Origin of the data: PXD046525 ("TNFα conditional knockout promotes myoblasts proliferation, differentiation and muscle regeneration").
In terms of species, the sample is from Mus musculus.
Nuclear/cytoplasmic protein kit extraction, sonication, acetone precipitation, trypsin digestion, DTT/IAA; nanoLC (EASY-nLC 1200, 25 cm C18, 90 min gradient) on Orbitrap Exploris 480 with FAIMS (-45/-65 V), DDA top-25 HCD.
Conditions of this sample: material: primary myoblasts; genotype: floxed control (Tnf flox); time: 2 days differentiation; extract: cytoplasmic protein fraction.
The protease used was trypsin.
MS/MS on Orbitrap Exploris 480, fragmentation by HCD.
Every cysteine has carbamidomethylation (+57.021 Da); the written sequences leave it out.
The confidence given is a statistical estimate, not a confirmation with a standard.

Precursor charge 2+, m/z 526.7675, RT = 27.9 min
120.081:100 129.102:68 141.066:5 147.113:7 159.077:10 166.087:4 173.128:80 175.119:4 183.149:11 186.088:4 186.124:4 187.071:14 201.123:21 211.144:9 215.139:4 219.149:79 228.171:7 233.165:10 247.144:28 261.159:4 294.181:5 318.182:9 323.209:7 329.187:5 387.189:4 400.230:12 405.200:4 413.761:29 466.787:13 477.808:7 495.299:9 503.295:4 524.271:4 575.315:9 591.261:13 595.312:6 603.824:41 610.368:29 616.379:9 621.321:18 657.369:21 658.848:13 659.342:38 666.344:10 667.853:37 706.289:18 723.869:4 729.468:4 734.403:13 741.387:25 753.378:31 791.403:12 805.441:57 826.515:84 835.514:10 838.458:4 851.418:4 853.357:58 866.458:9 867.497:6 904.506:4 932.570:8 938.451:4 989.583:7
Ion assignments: 120.081: F immonium | 129.102: y1-18 | 147.113: y1 | 159.077: a2 | 187.071: b2 | 294.181: y2 | 387.189: b4 | 524.271: y4 | 595.312: y5 | 666.344: y6 | 753.378: y7 | 866.458: y8
Putative peptide: GEISAATEFK (confidence 95%)
Modifications: none; Formula: C46H73N11O17; Share of listed intensity explained: 23%; Backbone bonds with an ion: 7 of 9; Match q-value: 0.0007; Precursor neutral mass: 1051.520 Da; Peptide ends: one end was not made by the enzyme